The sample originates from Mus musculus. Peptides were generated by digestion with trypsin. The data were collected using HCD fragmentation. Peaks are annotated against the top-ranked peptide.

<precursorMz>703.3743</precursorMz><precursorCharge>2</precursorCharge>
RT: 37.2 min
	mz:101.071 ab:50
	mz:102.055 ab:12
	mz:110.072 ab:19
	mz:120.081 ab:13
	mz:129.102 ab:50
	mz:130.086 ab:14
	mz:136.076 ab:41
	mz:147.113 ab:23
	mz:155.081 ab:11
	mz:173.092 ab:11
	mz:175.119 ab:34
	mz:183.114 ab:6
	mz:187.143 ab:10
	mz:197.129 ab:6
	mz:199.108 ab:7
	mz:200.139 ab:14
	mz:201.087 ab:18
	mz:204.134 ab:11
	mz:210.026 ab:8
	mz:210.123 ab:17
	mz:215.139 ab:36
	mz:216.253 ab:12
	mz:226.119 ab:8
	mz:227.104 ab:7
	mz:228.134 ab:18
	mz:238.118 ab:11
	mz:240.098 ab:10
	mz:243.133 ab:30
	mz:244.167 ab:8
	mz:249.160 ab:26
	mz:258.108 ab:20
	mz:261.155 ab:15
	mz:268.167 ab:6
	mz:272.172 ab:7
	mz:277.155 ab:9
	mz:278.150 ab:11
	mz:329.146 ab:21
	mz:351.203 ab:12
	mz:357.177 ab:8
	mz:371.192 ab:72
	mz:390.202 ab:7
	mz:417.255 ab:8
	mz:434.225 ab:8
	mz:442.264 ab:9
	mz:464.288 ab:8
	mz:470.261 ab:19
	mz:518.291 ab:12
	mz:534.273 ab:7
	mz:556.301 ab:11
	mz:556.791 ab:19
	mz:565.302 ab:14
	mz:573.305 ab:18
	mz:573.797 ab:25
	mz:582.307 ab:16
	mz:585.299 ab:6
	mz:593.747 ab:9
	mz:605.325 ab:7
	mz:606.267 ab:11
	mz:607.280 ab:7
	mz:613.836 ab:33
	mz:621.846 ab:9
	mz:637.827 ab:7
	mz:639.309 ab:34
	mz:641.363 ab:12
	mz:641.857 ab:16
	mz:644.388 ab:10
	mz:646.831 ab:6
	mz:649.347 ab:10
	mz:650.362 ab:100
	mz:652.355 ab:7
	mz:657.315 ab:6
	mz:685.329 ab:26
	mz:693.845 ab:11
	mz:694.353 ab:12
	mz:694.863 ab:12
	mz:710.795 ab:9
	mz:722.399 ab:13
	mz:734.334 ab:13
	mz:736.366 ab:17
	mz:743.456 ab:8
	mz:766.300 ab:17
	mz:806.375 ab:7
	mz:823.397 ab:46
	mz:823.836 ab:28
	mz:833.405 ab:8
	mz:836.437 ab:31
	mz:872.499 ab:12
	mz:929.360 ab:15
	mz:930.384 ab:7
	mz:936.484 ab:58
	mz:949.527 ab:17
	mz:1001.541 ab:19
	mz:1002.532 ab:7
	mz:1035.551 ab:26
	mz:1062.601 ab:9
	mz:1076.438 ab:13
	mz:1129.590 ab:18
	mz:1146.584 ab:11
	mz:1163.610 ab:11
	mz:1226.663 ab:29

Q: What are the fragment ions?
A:
mz,ion
101.071,Q immonium
102.055,E immonium
129.102,y1-H2O
130.086,y1-NH3
147.113,y1
215.139,a2
243.133,b2
261.155,y2
357.177,internal EQV
371.192,b3
390.202,y3
442.264,a4
470.261,b4
518.291,y4
573.797,y10-NH3^2
582.307,y10^2
637.827,y11-H2O^2
646.831,y11^2
694.863,precursor-NH3^2
736.366,y6
806.375,y7-NH3
823.397,y7
936.484,y8
1035.551,y9
1146.584,y10-NH3
1163.610,y10

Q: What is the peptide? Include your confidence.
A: LEQVLSSMKENK (99%)

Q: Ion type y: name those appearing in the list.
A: y1, y2, y3, y4, y6, y7, y8, y9, y10 and y11.

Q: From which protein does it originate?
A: Isocitrate dehydrogenase [NAD] subunit, mitochondrial (Idh3b, Q91VA7), residues 96 to 107.

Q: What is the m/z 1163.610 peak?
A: You are looking at y10 at m/z 1163.610, which corresponds to the last 10 residues (QVLSSMKENK), charge 1+.

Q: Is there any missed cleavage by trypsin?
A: 1, located after K9.